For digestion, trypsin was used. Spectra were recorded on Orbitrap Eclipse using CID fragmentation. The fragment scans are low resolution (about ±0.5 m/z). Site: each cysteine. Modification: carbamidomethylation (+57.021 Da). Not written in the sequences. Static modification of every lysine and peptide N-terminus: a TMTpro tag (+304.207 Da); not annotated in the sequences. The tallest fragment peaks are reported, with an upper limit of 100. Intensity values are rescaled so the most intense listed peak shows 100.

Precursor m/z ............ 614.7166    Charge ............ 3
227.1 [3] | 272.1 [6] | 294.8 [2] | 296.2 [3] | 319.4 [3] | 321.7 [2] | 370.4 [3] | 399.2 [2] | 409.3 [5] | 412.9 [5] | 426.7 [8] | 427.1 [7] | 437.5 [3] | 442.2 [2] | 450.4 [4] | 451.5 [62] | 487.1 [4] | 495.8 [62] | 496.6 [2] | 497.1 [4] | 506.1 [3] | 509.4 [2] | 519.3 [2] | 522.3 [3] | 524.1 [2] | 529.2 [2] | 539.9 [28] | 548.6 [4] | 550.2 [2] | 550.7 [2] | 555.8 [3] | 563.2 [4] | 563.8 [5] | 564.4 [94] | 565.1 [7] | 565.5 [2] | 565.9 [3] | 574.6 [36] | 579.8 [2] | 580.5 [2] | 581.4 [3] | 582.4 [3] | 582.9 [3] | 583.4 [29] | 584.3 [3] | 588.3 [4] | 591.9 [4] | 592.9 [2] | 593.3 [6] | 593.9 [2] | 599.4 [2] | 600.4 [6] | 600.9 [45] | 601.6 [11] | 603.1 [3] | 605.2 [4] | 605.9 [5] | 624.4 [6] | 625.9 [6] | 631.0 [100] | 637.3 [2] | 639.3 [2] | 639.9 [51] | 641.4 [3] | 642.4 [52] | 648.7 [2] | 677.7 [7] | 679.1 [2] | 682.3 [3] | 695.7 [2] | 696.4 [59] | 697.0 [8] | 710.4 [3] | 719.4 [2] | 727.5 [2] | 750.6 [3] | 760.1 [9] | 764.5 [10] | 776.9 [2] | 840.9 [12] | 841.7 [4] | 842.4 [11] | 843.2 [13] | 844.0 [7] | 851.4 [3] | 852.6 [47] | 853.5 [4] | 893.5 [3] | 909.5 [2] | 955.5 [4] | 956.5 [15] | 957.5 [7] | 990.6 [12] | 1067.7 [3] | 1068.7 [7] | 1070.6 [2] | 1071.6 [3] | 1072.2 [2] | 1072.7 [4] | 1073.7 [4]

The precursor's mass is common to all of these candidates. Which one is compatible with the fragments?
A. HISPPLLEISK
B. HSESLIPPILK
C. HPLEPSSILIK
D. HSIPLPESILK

Answer: D

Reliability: 99%
Ion assignments: 426.7 b5^2, 451.5 y1, 495.8 y6^2, 539.9 b7^2, 564.4 y2, 574.6 b8-H2O^2, 583.4 b8^2, 600.9 y8^2, 631.0 b9-H2O^2, 639.9 b9^2, 642.4 b3, 677.7 y3, 696.4 b10^2, 764.5 y4, 852.6 b5, 853.5 b5 isotope, 893.5 y5, 990.6 y6